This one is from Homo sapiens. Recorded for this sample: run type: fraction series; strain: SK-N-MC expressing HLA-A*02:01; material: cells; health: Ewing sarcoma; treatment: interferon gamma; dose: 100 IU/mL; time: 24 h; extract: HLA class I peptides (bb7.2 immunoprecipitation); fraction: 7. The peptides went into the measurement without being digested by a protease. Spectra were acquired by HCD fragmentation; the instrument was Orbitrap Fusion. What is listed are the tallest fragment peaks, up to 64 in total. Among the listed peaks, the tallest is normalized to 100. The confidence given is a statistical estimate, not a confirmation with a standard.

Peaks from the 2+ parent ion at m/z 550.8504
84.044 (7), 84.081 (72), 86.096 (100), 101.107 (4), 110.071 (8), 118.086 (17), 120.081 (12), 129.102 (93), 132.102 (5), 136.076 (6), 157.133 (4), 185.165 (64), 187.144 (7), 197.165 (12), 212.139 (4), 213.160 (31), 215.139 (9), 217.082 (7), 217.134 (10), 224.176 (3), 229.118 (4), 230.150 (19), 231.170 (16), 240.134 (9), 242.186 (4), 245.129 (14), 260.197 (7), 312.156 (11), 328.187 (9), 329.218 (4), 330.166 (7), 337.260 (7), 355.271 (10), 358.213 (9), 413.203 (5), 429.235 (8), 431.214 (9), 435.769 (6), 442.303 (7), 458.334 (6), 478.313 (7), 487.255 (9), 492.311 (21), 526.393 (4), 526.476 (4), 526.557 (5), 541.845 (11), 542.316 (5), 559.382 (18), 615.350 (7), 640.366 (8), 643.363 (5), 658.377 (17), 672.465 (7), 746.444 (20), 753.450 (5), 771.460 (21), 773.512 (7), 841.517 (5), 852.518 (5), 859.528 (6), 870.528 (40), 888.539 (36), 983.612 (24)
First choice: VLDTLTKVLV, 99%
PTMs: none; Elemental formula: C51H93N11O15; Theoretical neutral mass: 1099.6853 Da; Precursor error: +0.9 ppm; Explained intensity: 66%; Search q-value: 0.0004; Taxon: Homo sapiens; Order not fixed by the main ion series: V1-L2
Fragment assignments:
ion	m/z
y1+	118.09
y2+	231.17
y4+	458.33
y5+	559.38
y6+	672.47
y7+	773.51
y8+	888.54
b2+	213.16
b3+	328.19
b4+	429.24
b5+	542.32
b6+	643.36
b7+	771.46
b8+	870.53
b8++	435.77
b9+	983.61
b9++	492.31
b7-H2O+	753.45
b8-H2O+	852.52
a2+	185.17
precursor-H2O++	541.85
int. TL-CO	187.14
int. TK-H2O	212.14
int. TL	215.14
int. DT	217.08
int. LD	229.12
int. TK	230.15
int. LDT-H2O	312.16
int. TKV	329.22
int. LDT	330.17
int. DTLT	431.21
int. LTKV	442.30
imm K-NH3	84.08
imm L/I	86.10
imm K	101.11
Probably mixed in: KLIPFLEKL/2 at m/z 550.86, with y1+ 132.10, b2+ 242.19, y2+ 260.20, b3+ 355.27, y6+ 746.44, b7+ 841.52, y7+ 859.53